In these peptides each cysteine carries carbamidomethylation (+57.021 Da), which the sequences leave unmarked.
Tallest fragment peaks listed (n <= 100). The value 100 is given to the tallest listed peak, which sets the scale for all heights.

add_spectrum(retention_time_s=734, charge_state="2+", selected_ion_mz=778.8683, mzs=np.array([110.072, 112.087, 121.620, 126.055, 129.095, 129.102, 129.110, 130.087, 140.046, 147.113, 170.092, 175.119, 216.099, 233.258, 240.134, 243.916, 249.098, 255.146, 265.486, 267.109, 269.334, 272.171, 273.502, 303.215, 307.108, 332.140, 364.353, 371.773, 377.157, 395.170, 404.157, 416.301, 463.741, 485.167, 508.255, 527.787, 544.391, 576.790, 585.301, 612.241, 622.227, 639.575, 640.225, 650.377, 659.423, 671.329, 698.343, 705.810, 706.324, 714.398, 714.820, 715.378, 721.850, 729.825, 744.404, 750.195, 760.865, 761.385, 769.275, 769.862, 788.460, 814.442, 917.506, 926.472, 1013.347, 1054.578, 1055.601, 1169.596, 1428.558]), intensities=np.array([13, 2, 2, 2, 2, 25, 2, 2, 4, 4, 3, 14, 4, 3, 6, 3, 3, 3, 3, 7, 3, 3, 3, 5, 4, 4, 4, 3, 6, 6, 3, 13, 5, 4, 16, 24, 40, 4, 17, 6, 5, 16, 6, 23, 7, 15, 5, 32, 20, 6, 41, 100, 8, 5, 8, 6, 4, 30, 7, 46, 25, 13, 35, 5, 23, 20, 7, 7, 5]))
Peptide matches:
- GGTGDDHEEDKLRK (prob. 99%)
Mods: none
Elemental formula: C62H101N21O26
Precursor mass error: -0.4 ppm
Matched intensity: 51%
Organism: Mytilus edulis
Observed mass: 1555.722 Da
Order not fixed by the main ion series: G4-D5
Identified fragments: 769.862: p-H2O 2+, 544.391: y4, 917.506: y7, 705.810: b13 2+, 129.102: y1-H2O, 788.460: y6, 527.787: y8 2+, 1013.347: b10, 1054.578: y8, 585.301: y9 2+, 671.329: y11 2+, 416.301: y3, 110.072: immonium H, 721.850: y12 2+, 267.109: int(HE), 1169.596: y9, 659.423: y5, 769.275: b8, 612.241: a7, 640.225: b7, 303.215: y2, 622.227: b7-H2O, 147.113: y1, 216.099: b3, 485.167: b6-H2O, 576.790: y9-NH3 2+, 249.098: int(HE-H2O), 112.087: immonium R-NH3, 130.087: y1-NH3

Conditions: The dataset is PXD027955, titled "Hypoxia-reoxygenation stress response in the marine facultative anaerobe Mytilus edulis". The analysed material came from Mytilus edulis. Experimental condition: material: digestive gland mitochondria; extract: phosphoprotein enrichment; treatment: hypoxia-reoxygenation (10 min anoxia, 15 min reoxygenation). The protein sample was treated with trypsin for digestion. The instrument used was Q Exactive.